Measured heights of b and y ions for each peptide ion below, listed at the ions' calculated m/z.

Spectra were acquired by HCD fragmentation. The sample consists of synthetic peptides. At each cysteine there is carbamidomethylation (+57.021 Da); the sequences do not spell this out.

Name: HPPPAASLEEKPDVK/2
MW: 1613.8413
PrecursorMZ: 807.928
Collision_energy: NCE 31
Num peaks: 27
147.113 40 y1
235.119 799 b2
246.181 230 y2
332.172 10 b3
361.208 20 y3
458.261 310 y4
586.356 90 y5
593.819 10 y11²⁺
642.346 180 y12²⁺
685.341 20 b13²⁺
690.872 899 y13²⁺
715.398 60 y6
734.875 50 b14²⁺
739.398 999 y14²⁺
771.415 10 b8
844.441 40 y7
900.457 20 b9
957.525 30 y8
1029.500 30 b10
1044.557 50 y9
1115.594 40 y10
1157.595 50 b11
1186.631 50 y11
1283.684 290 y12
1369.675 10 b13
1380.737 410 y13
1477.790 60 y14

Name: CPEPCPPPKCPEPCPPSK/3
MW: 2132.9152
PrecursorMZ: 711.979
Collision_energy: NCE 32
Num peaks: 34
147.113 10 y1
258.091 350 b2
331.198 50 y3
387.133 549 b3
428.250 440 y4
456.218 90 y8²⁺
484.186 90 b4
532.239 40 b9²⁺
536.234 130 y9²⁺
588.281 20 y5
612.254 90 b10²⁺
644.217 260 b5
648.807 90 y11²⁺
685.334 440 y6
697.334 300 y12²⁺
725.302 50 b12²⁺
741.269 60 b6
745.860 999 y13²⁺
814.376 30 y7
825.875 90 y14²⁺
838.322 40 b7
853.843 20 b14²⁺
874.402 340 y15²⁺
911.429 549 y8
938.923 90 y16²⁺
987.450 60 y17²⁺
1063.470 110 b9
1071.460 160 y9
1199.555 30 y10
1223.501 20 b10
1296.608 90 y11
1320.553 10 b11
1393.660 60 y12
1490.713 80 y13

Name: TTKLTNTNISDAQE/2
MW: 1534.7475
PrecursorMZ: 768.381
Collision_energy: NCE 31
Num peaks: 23
148.060 375 y1
203.103 222 b2
276.119 999 y2
331.198 222 b3
347.156 278 y3
437.735 278 b8²⁺
444.282 486 b4
462.183 83 y4
494.277 208 b9²⁺
537.793 111 b10²⁺
545.329 430 b5
549.215 333 y5
595.307 347 b11²⁺
630.825 236 b12²⁺
659.372 194 b6
662.299 139 y6
694.854 69 b13²⁺
760.420 305 b7
874.463 652 b8
987.547 555 b9
1074.579 153 b10
1189.606 486 b11
1260.643 472 b12

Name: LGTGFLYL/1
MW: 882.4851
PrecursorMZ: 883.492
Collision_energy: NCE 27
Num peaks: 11
171.113 24 b2
272.160 61 b3
295.165 317 y2
329.182 110 b4
408.249 110 y3
476.250 999 b5
555.318 37 y4
589.334 487 b6
713.387 73 y6
752.398 353 b7
770.408 37 y7

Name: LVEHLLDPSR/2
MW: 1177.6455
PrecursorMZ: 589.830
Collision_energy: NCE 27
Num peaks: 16
175.119 50 y1
213.160 120 b2
342.202 20 b3
359.204 999 y3
419.233 330 y7²⁺
474.231 140 y4
479.261 210 b4
483.754 370 y8²⁺
533.288 120 y9²⁺
587.315 340 y5
592.345 230 b5
700.399 240 y6
705.429 70 b6
820.456 410 b7
837.458 110 y7
966.500 130 y8

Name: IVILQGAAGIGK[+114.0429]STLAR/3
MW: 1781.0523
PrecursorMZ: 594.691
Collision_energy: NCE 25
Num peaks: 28
175.119 30 y1
213.160 500 b2
246.156 30 y2
326.244 200 b3
359.240 20 y3
395.233 20 y6²⁺
423.743 60 y7²⁺
439.328 50 b4
460.288 30 y4
480.285 20 y8²⁺
508.796 40 y9²⁺
544.315 50 y10²⁺
547.320 100 y5
567.386 20 b5
579.833 40 y11²⁺
608.344 310 y12²⁺
672.373 390 y13²⁺
728.915 589 y14²⁺
785.457 999 y15²⁺
789.458 40 y6
823.504 30 b9
834.991 130 y16²⁺
846.479 250 y7
959.563 30 y8
1016.585 130 y9
1087.622 90 y10
1158.659 20 y11
1215.680 90 y12

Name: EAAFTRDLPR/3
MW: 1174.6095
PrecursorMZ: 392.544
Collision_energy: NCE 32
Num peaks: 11
175.119 210 y1
201.087 20 b2
272.172 190 y2
328.696 90 y5²⁺
379.219 859 y6²⁺
385.256 330 y3
452.754 999 y7²⁺
488.272 909 y8²⁺
500.283 140 y4
520.240 100 b5
523.791 160 y9²⁺

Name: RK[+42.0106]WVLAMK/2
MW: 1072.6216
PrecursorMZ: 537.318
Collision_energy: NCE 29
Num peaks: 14
147.113 559 y1
278.153 440 y2
306.684 50 b4²⁺
327.214 10 b2
349.190 210 y3
363.227 170 b5²⁺
398.745 130 b6²⁺
462.274 70 y4
513.293 50 b3
612.362 310 b4
725.446 500 b5
796.483 999 b6
917.528 10 y7
927.523 669 b7

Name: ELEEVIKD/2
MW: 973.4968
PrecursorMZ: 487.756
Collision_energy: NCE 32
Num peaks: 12
134.045 70 y1
237.650 10 y4²⁺
243.134 360 b2
262.140 999 y2
372.177 90 b3
375.224 370 y3
474.292 200 y4
501.219 20 b4
600.288 20 b5
603.335 270 y5
732.377 350 y6
845.461 20 y7

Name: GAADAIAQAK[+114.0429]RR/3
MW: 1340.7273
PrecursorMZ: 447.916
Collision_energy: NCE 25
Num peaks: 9
129.066 110 b2
200.103 40 b3
315.130 20 b4
386.167 10 b5
422.249 120 y6²⁺
478.791 170 y7²⁺
514.310 330 y8²⁺
571.823 589 y9²⁺
607.342 999 y10²⁺

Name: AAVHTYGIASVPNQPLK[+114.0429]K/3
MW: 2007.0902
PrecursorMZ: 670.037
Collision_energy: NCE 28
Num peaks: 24
147.113 50 y1
300.197 10 y4²⁺
379.209 40 b4
389.251 60 y2
407.216 30 b8²⁺
442.735 40 b9²⁺
469.775 859 y7²⁺
480.257 50 b5
486.251 60 b10²⁺
502.335 20 y3
519.309 30 y8²⁺
599.388 420 y4
643.320 70 b6
700.341 150 b7
705.362 20 b14²⁺
727.446 50 y5
813.425 250 b8
841.489 110 y6
884.462 210 b9
938.542 999 y7
971.495 260 b10
1037.610 20 y8
1070.563 110 b11
1124.642 30 y9